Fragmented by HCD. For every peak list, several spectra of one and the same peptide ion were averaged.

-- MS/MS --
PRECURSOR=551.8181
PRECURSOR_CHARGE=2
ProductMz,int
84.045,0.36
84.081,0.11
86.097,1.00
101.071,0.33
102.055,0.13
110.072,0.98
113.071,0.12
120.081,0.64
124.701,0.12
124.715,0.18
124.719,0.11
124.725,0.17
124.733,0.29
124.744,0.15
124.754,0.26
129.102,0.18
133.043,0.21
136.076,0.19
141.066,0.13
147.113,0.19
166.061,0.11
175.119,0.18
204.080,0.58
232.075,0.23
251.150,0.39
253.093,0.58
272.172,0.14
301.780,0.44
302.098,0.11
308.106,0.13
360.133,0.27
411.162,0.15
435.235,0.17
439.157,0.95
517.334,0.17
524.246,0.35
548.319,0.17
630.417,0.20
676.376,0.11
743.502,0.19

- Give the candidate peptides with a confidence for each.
  C(cam)AQLISGLLK [confident]

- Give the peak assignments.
  84.05,imm. Q-NH3
84.08,imm. K-NH3
86.10,imm. L/I
101.07,imm. Q
129.10,y1-H2O
133.04,a1
147.11,y1
204.08,a2
232.08,b2
360.13,b3
517.33,y5
630.42,y6
743.50,y7

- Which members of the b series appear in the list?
  b2 and b3.

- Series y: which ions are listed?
  y1, y5, y6 and y7.

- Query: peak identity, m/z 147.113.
  Peak m/z 147.113 -> y1: the last residue (K), charge 1+.

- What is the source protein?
  Pyridoxine/pyridoxal/pyridoxamine kinase (pdxK, P40191), residues 236 to 245.